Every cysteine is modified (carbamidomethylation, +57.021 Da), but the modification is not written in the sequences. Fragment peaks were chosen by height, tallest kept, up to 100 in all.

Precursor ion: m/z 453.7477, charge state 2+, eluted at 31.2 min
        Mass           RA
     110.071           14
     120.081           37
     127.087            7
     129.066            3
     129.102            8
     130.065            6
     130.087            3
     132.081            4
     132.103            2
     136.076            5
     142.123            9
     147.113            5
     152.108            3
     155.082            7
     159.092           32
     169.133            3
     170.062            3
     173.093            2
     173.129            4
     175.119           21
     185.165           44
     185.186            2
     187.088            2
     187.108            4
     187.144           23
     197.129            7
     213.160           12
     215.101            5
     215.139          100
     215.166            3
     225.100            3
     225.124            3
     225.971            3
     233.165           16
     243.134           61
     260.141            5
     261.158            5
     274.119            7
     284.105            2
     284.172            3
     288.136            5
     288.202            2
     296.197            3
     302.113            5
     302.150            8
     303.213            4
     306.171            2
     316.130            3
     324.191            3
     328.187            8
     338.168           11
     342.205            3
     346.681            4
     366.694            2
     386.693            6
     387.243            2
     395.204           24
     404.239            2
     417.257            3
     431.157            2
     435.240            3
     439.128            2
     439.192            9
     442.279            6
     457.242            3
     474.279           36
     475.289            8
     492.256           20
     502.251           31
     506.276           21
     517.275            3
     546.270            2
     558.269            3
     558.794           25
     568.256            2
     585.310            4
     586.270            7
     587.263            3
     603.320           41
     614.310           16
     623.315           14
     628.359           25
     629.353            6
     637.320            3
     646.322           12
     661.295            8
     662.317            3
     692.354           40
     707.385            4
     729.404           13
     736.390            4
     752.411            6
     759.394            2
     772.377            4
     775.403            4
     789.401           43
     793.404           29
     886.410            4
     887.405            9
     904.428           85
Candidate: ITWAM[Oxidation]IR
Estimated confidence: 99%
Alternatives: -
PTMs: oxidation on M5
Intensity explained: 29%
Bonds covered: 6 of 6
Measured neutral mass: 905.481 Da
Stretches of unproven order: none
Matched peaks:
ion	m/z
immonium W	159.09
y(1)	175.12
a(2)	187.14
b(2)-H2O	197.13
b(2)	215.14
y(2)	288.20
y(5)-NH3^2+	338.17
y(5)^2+	346.68
y(3)	435.24
y(4)-CH4SO	442.28
y(4)	506.28
y(5)-CH4SO	628.36
y(5)	692.35
y(6)-CH4SO	729.40
y(6)	793.40
Apparently also in the isolation window: IELVDWEGNKR (3+), giving b(2) 243.13, y(2) 303.21, y(3) 417.26, y(4) 474.28, y(5) 603.32, y(6) 789.40, y(7) 904.43

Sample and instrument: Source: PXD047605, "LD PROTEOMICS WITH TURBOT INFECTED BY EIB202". The biological material was derived from Scophthalmus maximus. Experimental condition: material: liver lipid droplets; time: 48 hours post-injection; treatment: PBS injection (control). Proteins were digested with trypsin. Instrument = Q Exactive HF; fragmentation = HCD.